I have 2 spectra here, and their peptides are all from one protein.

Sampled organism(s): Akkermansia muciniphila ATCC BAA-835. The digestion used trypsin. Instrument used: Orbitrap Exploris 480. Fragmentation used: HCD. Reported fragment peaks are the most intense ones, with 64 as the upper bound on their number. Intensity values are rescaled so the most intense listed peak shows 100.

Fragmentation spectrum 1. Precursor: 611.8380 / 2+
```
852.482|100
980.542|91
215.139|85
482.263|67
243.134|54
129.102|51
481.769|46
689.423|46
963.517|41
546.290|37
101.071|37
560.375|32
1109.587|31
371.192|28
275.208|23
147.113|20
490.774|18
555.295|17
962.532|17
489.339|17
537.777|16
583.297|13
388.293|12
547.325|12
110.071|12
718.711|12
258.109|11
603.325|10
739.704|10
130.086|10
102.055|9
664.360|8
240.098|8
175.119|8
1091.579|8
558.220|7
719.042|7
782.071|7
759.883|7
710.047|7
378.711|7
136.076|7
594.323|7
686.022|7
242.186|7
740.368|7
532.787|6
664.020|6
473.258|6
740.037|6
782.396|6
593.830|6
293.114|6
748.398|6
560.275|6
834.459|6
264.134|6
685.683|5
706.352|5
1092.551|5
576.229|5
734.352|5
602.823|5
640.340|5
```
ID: LEQYEATLKK
Assignment confidence: 99%
Assignments: 101.071 = Imm-Q, 102.055 = Imm-E, 129.102 = y1-H2O, 130.086 = y1-NH3, 136.076 = Imm-Y, 147.113 = y1, 215.139 = a2, 240.098 = int. EQ-H2O, 242.186 = int. LK, 243.134 = b2, 258.109 = int. EQ, 275.208 = y2, 293.114 = int. YE, 371.192 = b3, 388.293 = y3, 481.769 = y8-H2O^2+, 482.263 = y8-NH3^2+, 489.339 = y4, 490.774 = y8^2+, 546.290 = y9-H2O^2+, 555.295 = y9^2+, 560.375 = y5, 603.325 = precursor-NH3^2+, 689.423 = y6, 852.482 = y7, 962.532 = y8-H2O, 963.517 = y8-NH3, 980.542 = y8, 1091.579 = y9-H2O, 1092.551 = y9-NH3, 1109.587 = y9

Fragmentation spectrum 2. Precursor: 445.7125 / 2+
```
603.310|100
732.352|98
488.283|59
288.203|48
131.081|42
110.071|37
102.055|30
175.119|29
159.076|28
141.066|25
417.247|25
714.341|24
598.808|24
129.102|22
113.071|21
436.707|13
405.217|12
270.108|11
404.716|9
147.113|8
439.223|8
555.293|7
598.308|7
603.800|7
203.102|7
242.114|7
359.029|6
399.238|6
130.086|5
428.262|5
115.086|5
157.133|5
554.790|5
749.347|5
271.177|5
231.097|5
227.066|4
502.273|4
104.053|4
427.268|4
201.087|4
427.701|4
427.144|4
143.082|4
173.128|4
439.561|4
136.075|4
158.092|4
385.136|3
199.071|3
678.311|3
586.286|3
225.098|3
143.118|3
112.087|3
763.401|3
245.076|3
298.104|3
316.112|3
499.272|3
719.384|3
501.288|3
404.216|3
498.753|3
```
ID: GTEDAEIR
Assignment confidence: 90%
Assignments: 102.055 = Imm-E, 112.087 = Imm-R-NH3, 131.081 = a2, 141.066 = b2-H2O, 158.092 = y1-NH3, 159.076 = b2, 175.119 = y1, 201.087 = int. AE, 203.102 = int. TE-CO, 227.066 = int. ED-H2O, 231.097 = int. TE, 245.076 = int. ED, 270.108 = b3-H2O, 271.177 = y2-NH3, 288.203 = y2, 298.104 = int. EDA-H2O, 316.112 = int. EDA, 385.136 = b4-H2O, 399.238 = y3-H2O, 417.247 = y3, 436.707 = precursor-H2O^2+, 488.283 = y4, 586.286 = y5-NH3, 603.310 = y5, 714.341 = y6-H2O, 732.352 = y6

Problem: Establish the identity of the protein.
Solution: Efflux transporter, RND family, MFP subunit (Amuc_2041, B2UP80).

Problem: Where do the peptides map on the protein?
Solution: GTEDAEIR (64-71), LEQYEATLKK (114-123).

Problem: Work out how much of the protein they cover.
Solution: Sequence coverage is 4% (18 of 419 residues).